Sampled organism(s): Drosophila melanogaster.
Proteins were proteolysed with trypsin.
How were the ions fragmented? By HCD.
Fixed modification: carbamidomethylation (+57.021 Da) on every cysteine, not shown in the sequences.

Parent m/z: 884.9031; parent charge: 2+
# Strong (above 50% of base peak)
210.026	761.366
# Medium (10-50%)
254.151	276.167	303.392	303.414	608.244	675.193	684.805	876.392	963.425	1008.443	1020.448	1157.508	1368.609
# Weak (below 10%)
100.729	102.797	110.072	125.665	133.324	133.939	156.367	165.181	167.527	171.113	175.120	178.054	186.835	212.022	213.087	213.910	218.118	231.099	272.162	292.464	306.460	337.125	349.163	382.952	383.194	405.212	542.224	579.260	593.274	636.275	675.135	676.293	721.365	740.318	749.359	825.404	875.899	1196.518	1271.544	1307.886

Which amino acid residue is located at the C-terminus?
Arginine, symbol R.

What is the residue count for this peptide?
17 residues.

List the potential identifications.
1. GLTEPNHGSDPAGMETR | near certain, 99%

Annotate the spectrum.
175.120 → y1
276.167 → y2
405.212 → y3
593.274 → y5
761.366 → y7
876.392 → y8
963.425 → y9
1020.448 → y10
1157.508 → y11
579.260 → y11^2
1271.544 → y12
636.275 → y12^2
1368.609 → y13
684.805 → y13^2
171.113 → b2
272.162 → b3
749.359 → b7
1008.443 → b10
676.293 → y13-NH3^2
740.318 → y14-H2O^2
254.151 → b3-H2O
383.194 → b4-H2O
721.365 → a7
875.899 → p-H2O^2
213.087 → int. DP
231.099 → int. TE
349.163 → int. PNH
608.244 → int. PNHGSD
110.072 → H immonium